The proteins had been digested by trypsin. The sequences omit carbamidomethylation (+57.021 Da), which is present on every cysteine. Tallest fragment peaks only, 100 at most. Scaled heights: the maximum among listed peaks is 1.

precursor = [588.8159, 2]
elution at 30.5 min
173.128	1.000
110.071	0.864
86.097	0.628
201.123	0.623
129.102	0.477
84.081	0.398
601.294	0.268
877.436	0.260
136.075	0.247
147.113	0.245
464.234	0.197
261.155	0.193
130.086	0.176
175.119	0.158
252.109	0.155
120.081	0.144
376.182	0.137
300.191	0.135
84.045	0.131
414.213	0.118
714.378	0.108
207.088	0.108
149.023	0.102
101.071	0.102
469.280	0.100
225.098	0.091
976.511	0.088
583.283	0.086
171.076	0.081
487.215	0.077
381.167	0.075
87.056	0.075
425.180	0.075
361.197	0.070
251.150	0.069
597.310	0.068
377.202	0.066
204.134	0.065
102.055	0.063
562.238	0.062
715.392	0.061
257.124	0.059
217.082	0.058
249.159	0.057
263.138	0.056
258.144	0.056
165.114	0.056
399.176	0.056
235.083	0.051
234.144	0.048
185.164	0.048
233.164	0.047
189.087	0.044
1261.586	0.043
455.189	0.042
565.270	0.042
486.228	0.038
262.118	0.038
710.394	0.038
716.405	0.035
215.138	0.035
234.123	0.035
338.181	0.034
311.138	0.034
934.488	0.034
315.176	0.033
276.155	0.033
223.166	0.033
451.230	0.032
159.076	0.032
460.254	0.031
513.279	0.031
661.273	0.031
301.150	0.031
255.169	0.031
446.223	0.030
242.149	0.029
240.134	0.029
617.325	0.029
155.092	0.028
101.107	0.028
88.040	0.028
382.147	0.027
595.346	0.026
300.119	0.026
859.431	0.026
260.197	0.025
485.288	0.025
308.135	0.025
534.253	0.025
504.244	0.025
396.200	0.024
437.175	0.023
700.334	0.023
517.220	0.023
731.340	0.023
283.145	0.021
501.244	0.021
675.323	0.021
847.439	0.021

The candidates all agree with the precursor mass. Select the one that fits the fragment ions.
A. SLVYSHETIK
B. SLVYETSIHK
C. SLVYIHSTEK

SLVYIHSTEK, listed as C. Ion matches (b and y): 7 for A, 6 for B and 11 for C.

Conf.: 0.99
Fragment matches: {"a2": 173.128, "H immonium": 110.071, "L/I immonium": 86.097, "b2": 201.123, "y1-H2O": 129.102, "K-NH3 immonium": 84.081, "y5": 601.294, "y7": 877.436, "Y immonium": 136.075, "y1": 147.113, "y4": 464.234, "y1-NH3": 130.086, "b3": 300.191, "E-H2O immonium": 84.045, "YIH internal": 414.213, "y6": 714.378, "HS-H2O internal": 207.088, "HS internal": 225.098, "y8": 976.511, "y5-H2O": 583.283, "ST-H2O internal": 171.076, "IH internal": 251.150, "y3": 377.202, "E immonium": 102.055, "VY internal": 263.138, "y2-H2O": 258.144, "ST internal": 189.087, "HSTE internal": 455.189, "IHS internal": 338.181, "y2": 276.155, "VYIH internal": 513.279, "y5 2+": 301.150, "y4-H2O": 446.223, "K immonium": 101.107, "y7-H2O": 859.431, "YIHS internal": 501.244}